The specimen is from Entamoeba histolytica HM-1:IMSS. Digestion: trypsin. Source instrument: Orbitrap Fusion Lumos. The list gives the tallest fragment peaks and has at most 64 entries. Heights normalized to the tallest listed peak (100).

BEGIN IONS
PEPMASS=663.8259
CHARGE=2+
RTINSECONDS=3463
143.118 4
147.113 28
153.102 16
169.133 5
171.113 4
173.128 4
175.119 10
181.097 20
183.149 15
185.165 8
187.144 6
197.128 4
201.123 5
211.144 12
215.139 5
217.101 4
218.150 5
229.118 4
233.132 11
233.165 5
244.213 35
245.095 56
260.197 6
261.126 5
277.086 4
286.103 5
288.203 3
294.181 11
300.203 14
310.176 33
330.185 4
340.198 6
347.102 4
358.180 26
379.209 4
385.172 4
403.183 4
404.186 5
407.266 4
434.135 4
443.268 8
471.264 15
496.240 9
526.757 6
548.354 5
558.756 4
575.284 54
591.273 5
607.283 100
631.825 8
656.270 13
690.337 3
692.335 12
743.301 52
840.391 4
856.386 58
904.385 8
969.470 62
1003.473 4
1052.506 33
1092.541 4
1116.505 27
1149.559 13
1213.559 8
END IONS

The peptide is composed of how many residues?
The peptide is 11 residues long.

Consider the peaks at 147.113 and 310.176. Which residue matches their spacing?
Taking the difference yields 163.063, in agreement with tyrosine (Y), residue mass 163.063.

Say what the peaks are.
ion	m/z
y1 +K	147.113
y2 +Y	310.176
y4 +GE	496.240
y5 +C[Carbamidomethyl]	656.270
y6 +S	743.301
y7 +L	856.386
y8 +I	969.470
y9 +M[Oxidation]	1116.505
y9++	558.756
y10 +P	1213.559
y10++	607.283
b2 +IP	211.144
b3 +M[Oxidation]	358.180
b4 +I	471.264
y9-CH4SO	1052.506
y9-CH4SO++	526.757
y10-CH4SO	1149.559
y10-CH4SO++	575.284
b3-CH4SO	294.181
b4-CH4SO	407.266
a2	183.149
a3	330.185
a4	443.268
precursor-CH4SO++	631.825
internal LS-CO	173.128
internal LS	201.123
internal PM[Oxidation]-CO	217.101
internal M[Oxidation]I-CO	233.132
internal PM[Oxidation]	245.095
internal M[Oxidation]I	261.126
internal C[Carbamidomethyl]GE	347.102
internal SC[Carbamidomethyl]GE	434.135

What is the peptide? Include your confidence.
- IPM[Oxidation]ILSC[Carbamidomethyl]GEYK | confident, 99%

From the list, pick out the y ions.
y1, y2, y4, y5, y6, y7, y8, y9 and y10.

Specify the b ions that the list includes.
b2, b3 and b4.

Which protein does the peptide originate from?
Aminopeptidase (EHI_008380, C4M0L4), residues 476 to 486.

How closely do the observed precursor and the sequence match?
By calculation the m/z is 663.8252, which means an error of +1.0 ppm.